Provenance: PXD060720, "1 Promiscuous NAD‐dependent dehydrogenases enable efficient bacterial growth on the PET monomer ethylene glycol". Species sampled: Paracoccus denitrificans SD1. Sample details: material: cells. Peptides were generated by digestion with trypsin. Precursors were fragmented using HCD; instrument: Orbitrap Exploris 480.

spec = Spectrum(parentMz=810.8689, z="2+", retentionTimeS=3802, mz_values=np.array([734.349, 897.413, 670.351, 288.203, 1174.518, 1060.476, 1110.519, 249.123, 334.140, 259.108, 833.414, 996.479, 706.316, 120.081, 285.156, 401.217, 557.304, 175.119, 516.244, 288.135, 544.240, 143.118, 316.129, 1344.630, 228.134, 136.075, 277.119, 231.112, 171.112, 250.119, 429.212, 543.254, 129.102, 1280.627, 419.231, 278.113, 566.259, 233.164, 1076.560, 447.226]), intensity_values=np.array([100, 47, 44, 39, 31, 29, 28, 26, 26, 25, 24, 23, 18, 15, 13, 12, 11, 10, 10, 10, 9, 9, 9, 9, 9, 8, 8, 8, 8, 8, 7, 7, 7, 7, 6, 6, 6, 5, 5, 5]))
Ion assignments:
* 175.119 = y1
* 288.203 = y2
* 734.349 = y6
* 897.413 = y7
* 1060.476 = y8
* 1174.518 = y9
* 1344.630 = y11
* 277.119 = b2
* 334.140 = b3
* 447.226 = b4
* 670.351 = y6-CH4SO
* 833.414 = y7-CH4SO
* 996.479 = y8-CH4SO
* 1110.519 = y9-CH4SO
* 1280.627 = y11-CH4SO
* 259.108 = b2-H2O
* 316.129 = b3-H2O
* 429.212 = b4-H2O
* 543.254 = b5-H2O
* 544.240 = b5-NH3
* 706.316 = b6-H2O
* 249.123 = a2
* 419.231 = a4
* 143.118 = int GL-CO
* 171.112 = int GL
* 228.134 = int LN
* 250.119 = int NY-CO
* 278.113 = int NY
* 285.156 = int GLN
* 120.081 = Imm-F
* 136.075 = Imm-Y
Top candidate: EFGLNYYPM(ox)SDIR - 0.99
Mods: oxidation on M9
Elemental formula: C73H105N17O23S
Calculated monoisotopic mass: 1619.7290 Da
Precursor mass error: -3.5 ppm
Share of listed intensity explained: 89%
Bond coverage: 8 of 12
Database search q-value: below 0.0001
Neutral mass: 1619.723 Da
Residues whose order the peaks leave open: E1-F2, P8-D11